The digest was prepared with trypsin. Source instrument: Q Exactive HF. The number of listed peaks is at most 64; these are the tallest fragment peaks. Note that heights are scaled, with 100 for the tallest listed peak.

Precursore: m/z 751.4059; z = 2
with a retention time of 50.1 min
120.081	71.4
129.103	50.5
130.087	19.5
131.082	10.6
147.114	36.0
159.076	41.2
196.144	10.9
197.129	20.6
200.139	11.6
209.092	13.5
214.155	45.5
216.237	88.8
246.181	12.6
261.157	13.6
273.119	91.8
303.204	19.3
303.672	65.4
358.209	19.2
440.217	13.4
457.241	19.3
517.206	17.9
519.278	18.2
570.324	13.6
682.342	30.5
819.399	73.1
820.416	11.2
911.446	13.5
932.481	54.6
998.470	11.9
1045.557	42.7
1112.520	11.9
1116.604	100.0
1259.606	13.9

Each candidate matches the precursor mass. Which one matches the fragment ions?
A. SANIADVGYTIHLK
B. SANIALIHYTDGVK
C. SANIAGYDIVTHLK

The answer is B.

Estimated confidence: 99%
Fragment annotation: 1116.604: y10; 273.119: b3; 819.399: y7; 932.481: y8; 129.103: y1-H2O; 159.076: b2; 147.114: y1; 682.342: y6; 130.087: y1-NH3; 457.241: b5; 303.204: y3; 519.278: y5; 517.206: internal-HYTD; 570.324: b6; 440.217: b5-NH3; 246.181: y2; 131.082: a2